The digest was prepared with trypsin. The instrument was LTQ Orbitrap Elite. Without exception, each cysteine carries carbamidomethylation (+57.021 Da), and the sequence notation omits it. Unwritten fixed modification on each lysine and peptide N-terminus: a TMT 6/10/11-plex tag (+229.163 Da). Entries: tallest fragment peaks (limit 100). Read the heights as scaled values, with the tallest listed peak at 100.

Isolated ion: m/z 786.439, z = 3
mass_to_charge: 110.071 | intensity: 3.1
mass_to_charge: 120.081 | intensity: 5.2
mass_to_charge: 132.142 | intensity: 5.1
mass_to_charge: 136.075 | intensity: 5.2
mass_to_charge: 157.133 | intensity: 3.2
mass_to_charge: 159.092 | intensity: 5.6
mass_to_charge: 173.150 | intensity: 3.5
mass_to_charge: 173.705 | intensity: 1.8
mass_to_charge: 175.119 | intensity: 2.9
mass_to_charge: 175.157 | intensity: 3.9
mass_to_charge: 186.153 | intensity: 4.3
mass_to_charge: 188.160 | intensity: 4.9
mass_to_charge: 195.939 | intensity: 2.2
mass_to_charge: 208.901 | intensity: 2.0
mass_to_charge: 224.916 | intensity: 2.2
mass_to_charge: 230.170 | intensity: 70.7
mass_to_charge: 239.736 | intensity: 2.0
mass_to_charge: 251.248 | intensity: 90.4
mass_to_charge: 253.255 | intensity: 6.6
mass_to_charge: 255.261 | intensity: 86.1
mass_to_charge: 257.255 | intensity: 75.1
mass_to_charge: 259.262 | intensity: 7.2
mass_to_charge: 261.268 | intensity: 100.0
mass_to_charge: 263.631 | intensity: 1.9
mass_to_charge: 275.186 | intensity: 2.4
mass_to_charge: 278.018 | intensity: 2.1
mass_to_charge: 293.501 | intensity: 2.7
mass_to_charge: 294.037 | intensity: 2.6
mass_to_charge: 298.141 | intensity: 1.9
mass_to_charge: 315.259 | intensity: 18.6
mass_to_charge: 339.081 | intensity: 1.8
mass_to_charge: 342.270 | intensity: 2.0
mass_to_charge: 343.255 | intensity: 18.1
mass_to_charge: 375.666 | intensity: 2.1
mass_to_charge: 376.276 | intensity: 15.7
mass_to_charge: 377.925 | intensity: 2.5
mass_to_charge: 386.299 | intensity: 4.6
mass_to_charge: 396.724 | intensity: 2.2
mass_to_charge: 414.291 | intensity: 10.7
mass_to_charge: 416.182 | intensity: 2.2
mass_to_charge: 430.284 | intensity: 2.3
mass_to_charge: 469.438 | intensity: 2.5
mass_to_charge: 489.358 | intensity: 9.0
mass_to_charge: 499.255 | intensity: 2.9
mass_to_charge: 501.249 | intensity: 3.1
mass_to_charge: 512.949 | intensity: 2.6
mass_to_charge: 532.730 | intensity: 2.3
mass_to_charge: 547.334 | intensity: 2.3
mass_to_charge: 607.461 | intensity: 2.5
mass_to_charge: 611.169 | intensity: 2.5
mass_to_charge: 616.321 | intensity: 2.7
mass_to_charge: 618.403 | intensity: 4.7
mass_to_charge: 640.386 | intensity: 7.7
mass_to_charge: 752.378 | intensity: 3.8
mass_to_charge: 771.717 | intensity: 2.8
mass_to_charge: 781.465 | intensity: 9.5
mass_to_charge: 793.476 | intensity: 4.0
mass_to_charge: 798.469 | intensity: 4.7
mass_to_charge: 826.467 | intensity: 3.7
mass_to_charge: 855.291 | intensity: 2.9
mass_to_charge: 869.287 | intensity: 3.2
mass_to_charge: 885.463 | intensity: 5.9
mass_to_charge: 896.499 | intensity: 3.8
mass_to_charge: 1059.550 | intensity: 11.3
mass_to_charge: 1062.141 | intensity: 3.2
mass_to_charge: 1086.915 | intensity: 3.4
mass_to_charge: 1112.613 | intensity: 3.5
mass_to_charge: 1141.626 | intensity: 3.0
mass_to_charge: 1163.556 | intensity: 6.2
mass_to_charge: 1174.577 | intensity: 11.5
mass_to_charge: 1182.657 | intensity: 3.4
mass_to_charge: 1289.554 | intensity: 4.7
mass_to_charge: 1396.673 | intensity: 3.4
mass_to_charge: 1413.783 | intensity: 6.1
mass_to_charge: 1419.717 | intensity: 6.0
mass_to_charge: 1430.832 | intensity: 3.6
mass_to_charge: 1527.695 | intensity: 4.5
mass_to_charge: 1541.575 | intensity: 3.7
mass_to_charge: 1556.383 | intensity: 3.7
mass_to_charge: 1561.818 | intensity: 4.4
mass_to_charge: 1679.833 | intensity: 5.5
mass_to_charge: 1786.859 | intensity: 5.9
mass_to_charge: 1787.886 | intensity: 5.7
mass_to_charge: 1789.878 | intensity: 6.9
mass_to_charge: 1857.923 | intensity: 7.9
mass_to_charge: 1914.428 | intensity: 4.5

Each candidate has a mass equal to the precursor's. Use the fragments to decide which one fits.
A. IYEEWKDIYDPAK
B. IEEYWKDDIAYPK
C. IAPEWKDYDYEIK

C fits best. Matched b and y ions stand at 2 for A, 2 for B and 11 for C.

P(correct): 0.99
Fragment assignments:
y1 +K	376.276
y2 +I	489.358
y3 +E	618.403
y4 +Y	781.465
y5 +D	896.499
y6 +Y	1059.550
y7 +D	1174.577
y10³⁺ +EWK	616.321
b1 +I	343.255
b2 +A	414.291
b4 +PE	640.386
b5 +W	826.467
a1	315.259
a2	386.299
a5	798.469
imm. Y	136.075
imm. W	159.092
tag ion	230.170